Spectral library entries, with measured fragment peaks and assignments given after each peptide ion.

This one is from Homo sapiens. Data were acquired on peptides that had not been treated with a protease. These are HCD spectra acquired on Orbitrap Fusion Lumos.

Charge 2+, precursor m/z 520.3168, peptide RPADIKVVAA
129.102 36
143.118 10 int VA-CO
149.045 11
161.092 29 y2
171.113 36 int VA
171.149 27 int VV-CO
183.150 11
199.144 24 int VV
260.160 19 y3
299.061 26
300.062 30
341.206 15 b6++
356.691 18
373.244 12
376.723 18
376.743 18
381.735 77 b7-H2O++
390.740 100 b7++
403.749 15
412.262 32
416.038 15
426.254 12
426.282 70
440.225 49 b4
440.274 87 b8++
461.796 69
470.747 21
471.717 11
475.793 36 b9++
480.723 49
484.798 19
553.309 49 b5
570.336 45
681.405 89 b6
752.444 26
762.463 20 b7-H2O
780.474 75 b7
843.432 12
851.509 15
879.540 26 b8
How sure: 99%

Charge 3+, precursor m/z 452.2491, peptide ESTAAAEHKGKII
110.071 46 immonium H
115.087 18
116.071 12
120.081 14
127.087 15
129.102 100
136.076 21
143.082 21
143.118 24
145.097 34
155.081 11
159.076 13
171.077 32
173.092 26
178.220 14
181.061 12
189.087 20 a2
199.071 13 b2-H2O
226.119 15
245.186 15 y2
254.114 12
282.109 16
300.119 14 b3-H2O
348.231 17 y6++
374.220 13
418.242 21
448.271 33 y8++
474.785 11 y9-H2O++
483.790 67 y9++
519.309 55 y10++
522.638 13
546.318 33
546.652 43
569.832 13 y11++
577.315 19
580.000 38
592.794 17
695.455 12 y6
705.408 13
710.833 17
How sure: 99%

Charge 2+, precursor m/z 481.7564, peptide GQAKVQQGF
116.071 10
120.081 58 immonium F
129.066 26
129.102 42
141.066 15
152.034 14
166.086 99 y1
169.061 68 b2-NH3
173.129 11
177.102 26
186.087 95 b2
200.139 23 int AK
223.108 76 y2
228.134 14 int VQ
240.098 10 b3-NH3
257.124 30 b3
333.156 28 y3-H2O
351.166 17 y3
356.193 10 int VQQ
410.239 11
427.267 13 int QAKV
444.292 9
461.214 12 y4-H2O
462.197 16 y4-NH3
466.277 15 b5-H2O
479.225 11 y4
484.288 31 b5
538.298 13
555.325 17
578.294 10 y5
595.320 21 b6-NH3
612.347 44 b6
689.365 12 y6-NH3
706.393 29 y6
723.378 13 b7-NH3
740.405 19 b7
760.399 53 y7-NH3
777.426 100 y7
780.400 11 b8-NH3
797.426 17 b8
How sure: 99%

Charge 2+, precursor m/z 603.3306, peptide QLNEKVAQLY
110.071 20
120.081 54
129.102 67
136.076 61 immonium Y
165.055 35
169.134 29
173.092 18
182.081 100 y1
196.145 19
197.128 59
200.103 29 int AQ
214.155 85 a2
224.140 21 b2-H2O
229.118 33
242.150 35 b2
286.176 53
295.165 75 y2
339.166 24 b3-NH3
427.266 21 int KVAQ
467.225 19 b4-H2O
481.276 20
489.790 42
493.780 37
503.788 22 b9-H2O++
535.276 25
594.326 74 prec-H2O++
670.350 26
676.381 22
695.374 42 b6-NH3
765.426 20 b7-H2O
766.412 48 b7-NH3
783.437 63 b7
790.433 28
850.466 20 y7
877.445 25
893.485 33 b8-H2O
894.471 62 b8-NH3
911.495 35 b8
964.509 59 y8
986.556 19
How sure: 99%

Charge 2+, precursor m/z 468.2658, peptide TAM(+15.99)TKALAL
110.071 13
120.081 26
129.102 26
132.102 70 y1
136.076 25
145.097 100 a2
157.134 12
159.076 9
166.086 14
173.092 62 b2
178.220 8
185.128 11 y2-H2O
187.108 9
203.139 45 y2
320.127 10 b3
357.232 10
357.567 9
357.900 9
384.261 9 int KALA
388.721 9
414.272 9 int TKAL
434.780 8
448.222 17 int AM(+15.99)TK
485.310 10
515.356 11 y5
561.306 23
568.347 17
602.295 14 b6-H2O
616.403 31 y6
620.306 20 b6
632.344 28
642.320 16
691.345 10
699.441 16 y7-CH4SO
703.381 12
733.391 26 b7
739.376 9
763.438 57 y7
804.430 21 b8
834.479 8 y8
How sure: 99%

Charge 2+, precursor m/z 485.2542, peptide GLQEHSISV
118.086 37 y1
129.102 14
143.118 100 a2
157.133 17
159.113 28
171.113 24 b2
187.108 14 y2-H2O
202.107 56
205.118 100 y2
258.145 14
284.185 46
285.180 16
367.259 39
369.200 31
403.236 19
449.337 31
482.199 9 int QEHS
486.876 9
537.277 13 a5
542.291 11 y5
565.272 16 b5
567.287 10
577.273 12
595.281 9
634.294 25 b6-H2O
652.305 39 b6
665.290 9
671.337 11 y6
682.314 11
712.255 14
737.394 18 a7
739.340 11
747.379 41 b7-H2O
765.390 31 b7
781.382 19 y7-H2O
782.372 16 y7-NH3
786.447 22
799.396 22 y7
834.411 28 b8-H2O
852.420 28 b8
How sure: 99%